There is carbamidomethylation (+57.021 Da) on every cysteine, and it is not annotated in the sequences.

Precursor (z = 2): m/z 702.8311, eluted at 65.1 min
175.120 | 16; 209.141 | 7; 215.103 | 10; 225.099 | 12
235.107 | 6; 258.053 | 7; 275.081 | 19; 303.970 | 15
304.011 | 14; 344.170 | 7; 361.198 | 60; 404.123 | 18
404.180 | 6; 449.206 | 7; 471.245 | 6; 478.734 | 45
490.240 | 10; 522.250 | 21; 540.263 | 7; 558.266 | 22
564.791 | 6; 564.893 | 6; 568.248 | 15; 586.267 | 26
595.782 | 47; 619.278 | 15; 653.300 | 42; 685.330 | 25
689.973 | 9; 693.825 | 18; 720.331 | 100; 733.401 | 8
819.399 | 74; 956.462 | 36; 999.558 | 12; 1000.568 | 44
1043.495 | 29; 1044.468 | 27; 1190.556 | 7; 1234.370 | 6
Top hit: VDFSHVTEEWR
Estimated confidence: confident
Modified residues: none; Formula: C63H89N17O20; Calculated monoisotopic mass: 1403.6470 Da; Explained intensity: 78%; Bonds covered: 10 of 10; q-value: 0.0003; From protein: Synaptotagmin-1a isoform X1 (syt1a, A0AC58J6B9); Protein's organism: Danio rerio; Precursor neutral mass: 1403.648 Da; Residues the ladder does not order: none
Assignments: y1+ at 175.12, y2+ at 361.20, y3+ at 490.24, y4+ at 619.28, y5+ at 720.33, y6+ at 819.40, y7+ at 956.46, y7++ at 478.73, y8+ at 1043.50, y8++ at 522.25, y9+ at 1190.56, y9++ at 595.78, y10++ at 653.30, b2+ at 215.10, b4+ at 449.21, b5+ at 586.27, b6+ at 685.33, b9+ at 1044.47, y2-NH3+ at 344.17, b5-H2O+ at 568.25, a5+ at 558.27, prec-H2O++ at 693.83, SH internal at 225.10, FS internal at 235.11

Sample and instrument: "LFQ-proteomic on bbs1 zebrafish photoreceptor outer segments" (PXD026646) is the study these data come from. Organism(s): Danio rerio. Experimental condition: material: photoreceptor outer segments (retina); genotype: wild type sibling; time: adult, 5 months; extract: sucrose gradient enriched outer segments. The peptides come from proteins digested with trypsin. The mass spectrometer used was Q Exactive HF, with HCD as the fragmentation method.